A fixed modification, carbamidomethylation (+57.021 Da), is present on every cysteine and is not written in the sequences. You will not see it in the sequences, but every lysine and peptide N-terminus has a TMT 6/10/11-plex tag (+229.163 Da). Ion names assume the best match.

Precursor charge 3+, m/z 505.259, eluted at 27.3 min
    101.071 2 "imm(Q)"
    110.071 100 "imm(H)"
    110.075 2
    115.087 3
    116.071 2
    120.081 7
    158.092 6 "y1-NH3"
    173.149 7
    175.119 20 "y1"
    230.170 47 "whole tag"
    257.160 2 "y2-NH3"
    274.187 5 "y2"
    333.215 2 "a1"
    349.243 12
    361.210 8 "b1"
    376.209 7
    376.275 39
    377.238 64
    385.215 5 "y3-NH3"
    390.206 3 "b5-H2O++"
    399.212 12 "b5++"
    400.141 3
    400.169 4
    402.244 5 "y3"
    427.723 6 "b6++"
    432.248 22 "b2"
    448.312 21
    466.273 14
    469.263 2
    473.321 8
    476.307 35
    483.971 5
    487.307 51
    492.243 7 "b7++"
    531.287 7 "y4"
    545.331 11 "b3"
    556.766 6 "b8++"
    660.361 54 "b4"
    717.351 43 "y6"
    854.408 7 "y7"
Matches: {"MALN[+0.9840]HGEEQVR": "99%"}
Monoisotopic mass: 1512.7558 Da
Matched intensity: 57%
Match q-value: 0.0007
Protein: Phosphoglycerate mutase (Bpgm, Q7TP58)
Residues: 103-113
Protein's organism: Rattus norvegicus
Observed mass: 1512.755 Da
Residues the ladder does not order: none

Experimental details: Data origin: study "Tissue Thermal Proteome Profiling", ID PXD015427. Species of origin: Rattus norvegicus. Thermal proteome profiling is applied to tissues from animals dosed with the histone deacetylase inhibitor panobinostat, and to whole blood, to map proteome-wide thermal stability and organ-specific target and off-target engagement. Samples heated across a temperature range are multiplexed with TMT10 labels, so each run holds several temperature points. The digest was prepared with trypsin. Instrument and fragmentation method: Q Exactive, HCD.